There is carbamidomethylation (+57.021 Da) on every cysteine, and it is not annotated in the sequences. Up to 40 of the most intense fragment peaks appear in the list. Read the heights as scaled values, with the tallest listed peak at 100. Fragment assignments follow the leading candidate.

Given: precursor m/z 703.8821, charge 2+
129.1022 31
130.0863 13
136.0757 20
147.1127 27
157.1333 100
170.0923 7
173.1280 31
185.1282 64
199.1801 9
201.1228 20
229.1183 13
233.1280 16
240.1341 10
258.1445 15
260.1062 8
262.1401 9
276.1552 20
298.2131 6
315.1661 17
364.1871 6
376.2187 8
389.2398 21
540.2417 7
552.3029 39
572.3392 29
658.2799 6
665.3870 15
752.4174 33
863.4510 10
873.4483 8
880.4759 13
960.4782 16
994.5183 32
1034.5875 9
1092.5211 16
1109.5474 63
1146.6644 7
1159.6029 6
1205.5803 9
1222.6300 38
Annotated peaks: 147.1127 y(1)+ +K; 276.1552 y(2)+ +E; 389.2398 y(3)+ +L; 552.3029 y(4)+ +Y; 665.3870 y(5)+ +L; 752.4174 y(6)+ +S; 880.4759 y(7)+ +Q; 994.5183 y(8)+ +N; 1109.5474 y(9)+ +D; 1222.6300 y(10)+ +L; 185.1282 b(2)+ +AL; 298.2131 b(3)+ +L; 129.1022 y(1)-H2O+; 130.0863 y(1)-NH3+; 258.1445 y(2)-H2O+; 863.4510 y(7)-NH3+; 1092.5211 y(9)-NH3+; 157.1333 a(2)+; 173.1280 int(SL-CO); 201.1228 int(SL); 229.1183 int(LD); 364.1871 int(SLY); 136.0757 Imm-Y
Possible peptides:
1. ALLDNQSLYLEK - 99%
Mods: none | Molecular formula: C63H103N15O21 | Monoisotopic mass: 1405.7453 Da | Mass error: +3.1 ppm | Share of listed intensity explained: 78% | Bonds covered: 10 of 11 | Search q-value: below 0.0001 | Order not fixed by the main ion series: A1-L2

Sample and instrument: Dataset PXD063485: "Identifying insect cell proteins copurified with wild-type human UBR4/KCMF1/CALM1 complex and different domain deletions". Taxon: Trichoplusia ni. Conditions of this sample: strain: High Five cells; material: purified recombinant human UBR4/KCMF1/CALM1 complex with copurified insect proteins; extract: HisTrap affinity and size-exclusion purification. The proteins underwent trypsin digestion. MS/MS on Orbitrap Exploris 480, fragmentation by HCD.